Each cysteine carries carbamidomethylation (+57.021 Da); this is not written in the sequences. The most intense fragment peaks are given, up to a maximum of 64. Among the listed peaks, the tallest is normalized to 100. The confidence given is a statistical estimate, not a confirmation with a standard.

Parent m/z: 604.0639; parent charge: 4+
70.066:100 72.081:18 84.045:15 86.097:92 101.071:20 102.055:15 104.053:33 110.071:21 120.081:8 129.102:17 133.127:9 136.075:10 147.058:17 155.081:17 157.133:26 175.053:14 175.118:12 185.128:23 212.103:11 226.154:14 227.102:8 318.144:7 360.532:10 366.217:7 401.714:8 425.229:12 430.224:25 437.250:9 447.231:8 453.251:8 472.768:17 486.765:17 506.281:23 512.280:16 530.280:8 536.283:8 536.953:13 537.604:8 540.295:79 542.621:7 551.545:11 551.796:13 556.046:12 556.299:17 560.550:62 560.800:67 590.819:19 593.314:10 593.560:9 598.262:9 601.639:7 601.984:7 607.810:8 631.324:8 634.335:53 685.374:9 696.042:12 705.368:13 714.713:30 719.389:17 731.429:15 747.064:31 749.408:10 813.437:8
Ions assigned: 70.066 Imm-P, 86.097 Imm-L/I, 104.053 Imm-M, 110.071 Imm-H, 147.058 a_1, 155.081 internal PG, 175.053 b_1, 175.118 y_1, 212.103 internal PGG, 226.154 internal PK, 360.532 y_10+++, 366.217 y_6++, 437.250 internal PGGPK, 506.281 y_4, 512.280 y_15+++, 536.283 y_23++++, 540.295 y_10++, 560.550 y_24++++, 560.800 y_24++++ isotope, 590.819 y_11++, 634.335 y_12++, 714.713 y_23+++, 719.389 y_14++, 731.429 y_6, 747.064 y_24+++
Peptide call: [+43.0058]-MPGGPKPGGGPGLSTPGGHPKPPHR
Posterior probability: 90%
PTMs: carbamylation on the N-terminus
Elemental formula: C105H165N35O29S
Calculated monoisotopic mass: 2412.2233 Da
Precursor mass error: +1.3 ppm
Intensity explained: 62%
Order not shown by the fragments: G3-G10, G12-L13, P16-H19, P20-K21, P22-H24

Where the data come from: The sample was prepared from Homo sapiens. Sample details: strain: U2OS; material: cells; method: SILAC labelling, Q Exactive. Proteins were subjected to digestion with trypsin. Fragmentation was done with HCD.